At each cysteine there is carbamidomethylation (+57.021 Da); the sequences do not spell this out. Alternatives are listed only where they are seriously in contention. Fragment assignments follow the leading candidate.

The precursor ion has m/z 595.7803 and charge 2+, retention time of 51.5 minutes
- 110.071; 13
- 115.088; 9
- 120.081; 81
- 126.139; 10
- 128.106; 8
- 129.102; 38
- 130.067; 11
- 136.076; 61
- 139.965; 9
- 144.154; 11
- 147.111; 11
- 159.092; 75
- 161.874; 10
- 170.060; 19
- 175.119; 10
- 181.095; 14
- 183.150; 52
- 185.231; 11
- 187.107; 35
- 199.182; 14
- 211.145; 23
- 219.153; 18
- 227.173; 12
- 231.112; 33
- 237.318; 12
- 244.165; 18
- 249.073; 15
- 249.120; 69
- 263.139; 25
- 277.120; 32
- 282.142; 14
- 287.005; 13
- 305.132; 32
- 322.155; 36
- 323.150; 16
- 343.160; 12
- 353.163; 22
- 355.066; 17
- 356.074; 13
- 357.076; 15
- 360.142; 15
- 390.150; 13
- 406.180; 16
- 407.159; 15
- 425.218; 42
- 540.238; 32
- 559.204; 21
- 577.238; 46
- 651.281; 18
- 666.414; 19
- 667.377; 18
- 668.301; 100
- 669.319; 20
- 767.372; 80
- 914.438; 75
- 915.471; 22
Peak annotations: 120.081 Imm-F | 136.076 Imm-Y | 175.119 y1 | 249.120 a2 | 277.120 b2 | 343.160 internal VQD | 406.180 b3-H2O | 407.159 internal QDY | 425.218 y3 | 540.238 y4 | 651.281 y5-NH3 | 668.301 y5 | 767.372 y6 | 914.438 y7
Call: EFFVQDYSR
Assignment confidence: 0.99
Calculated mass: 1189.5404 Da; Precursor mass error: +4.7 ppm; Share of listed intensity explained: 43%; Bonds covered: 6 of 8; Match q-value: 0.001; Measured neutral mass: 1189.546 Da

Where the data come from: Experimental condition: organism: Paraescarpia echinospica with endosymbiont; material: trophosome; setting: deep-sea cold seep. Digest: trypsin. Which instrument? LTQ Orbitrap.